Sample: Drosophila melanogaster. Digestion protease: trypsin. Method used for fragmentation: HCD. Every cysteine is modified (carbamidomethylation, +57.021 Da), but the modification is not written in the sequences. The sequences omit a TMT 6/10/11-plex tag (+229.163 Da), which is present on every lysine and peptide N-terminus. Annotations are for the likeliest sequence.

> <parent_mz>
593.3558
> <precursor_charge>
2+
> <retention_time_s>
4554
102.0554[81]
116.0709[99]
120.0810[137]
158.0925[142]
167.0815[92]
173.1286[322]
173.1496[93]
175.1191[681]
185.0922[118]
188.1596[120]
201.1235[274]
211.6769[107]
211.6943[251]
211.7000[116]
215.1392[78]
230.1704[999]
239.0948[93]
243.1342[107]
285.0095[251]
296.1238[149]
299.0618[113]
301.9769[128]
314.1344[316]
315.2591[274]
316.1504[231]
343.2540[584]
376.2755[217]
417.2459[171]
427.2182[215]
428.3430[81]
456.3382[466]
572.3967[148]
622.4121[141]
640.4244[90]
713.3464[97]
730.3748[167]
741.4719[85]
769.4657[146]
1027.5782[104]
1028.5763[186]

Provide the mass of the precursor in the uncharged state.
1184.697 Da, obtained as 2 × (m/z − 1.00728).

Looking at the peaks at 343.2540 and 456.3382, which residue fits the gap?
With a residue mass of 113.0841, leucine or isoleucine (L/I) matches the gap of 113.0842.

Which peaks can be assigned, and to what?
175.12  y1 +R
417.25  y3 +LE
730.37  y6 +PSE
343.25  b1 +L
456.34  b2 +L
640.42  b4 +PS
769.47  b5 +E
158.09  y1-NH3
713.35  y6-NH3
622.41  b4-H2O
315.26  a1
428.34  a2
741.47  a5
296.12  int. PSE-H2O
314.13  int. PSE
427.22  int. LPSE
102.06  imm. E
230.17  tag ion

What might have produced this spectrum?
* LLPSELER (prob. 98%)